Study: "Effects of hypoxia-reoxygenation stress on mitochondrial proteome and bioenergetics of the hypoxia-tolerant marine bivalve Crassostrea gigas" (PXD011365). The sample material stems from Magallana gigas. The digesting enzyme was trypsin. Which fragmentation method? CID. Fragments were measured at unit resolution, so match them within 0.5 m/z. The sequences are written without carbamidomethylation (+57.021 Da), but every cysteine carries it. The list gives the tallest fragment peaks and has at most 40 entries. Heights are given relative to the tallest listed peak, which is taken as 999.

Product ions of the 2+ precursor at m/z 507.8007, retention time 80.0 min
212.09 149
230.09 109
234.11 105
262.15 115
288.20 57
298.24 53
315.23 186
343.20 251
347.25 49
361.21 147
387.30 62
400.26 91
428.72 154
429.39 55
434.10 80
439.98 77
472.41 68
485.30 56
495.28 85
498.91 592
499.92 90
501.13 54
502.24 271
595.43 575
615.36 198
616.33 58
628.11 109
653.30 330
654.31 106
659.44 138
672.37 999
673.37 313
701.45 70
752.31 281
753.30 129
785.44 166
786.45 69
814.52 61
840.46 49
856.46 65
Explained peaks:
- y2, 288.20
- y3, 387.30
- y4, 502.24
- y5, 615.36
- y6, 672.37
- y7, 785.44
- y8, 856.46
- y8^2+, 428.72
- y9^2+, 472.41
- b3, 230.09
- b4, 343.20
- b5, 400.26
- b9, 840.46
- b3-H2O, 212.09
- b6-H2O, 495.28
- a4, 315.23
- parent-H2O^2+, 498.91
- y5 isotope, 616.33
- y6 isotope, 673.37
- y7 isotope, 786.45
What it could be:
#1 ASALGIDVIR - 99%
Mods: none
Formula: C44H79N13O14
Theoretical neutral mass: 1013.5869 Da
Intensity explained: 60%
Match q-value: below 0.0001
Order not fixed by the main ion series: none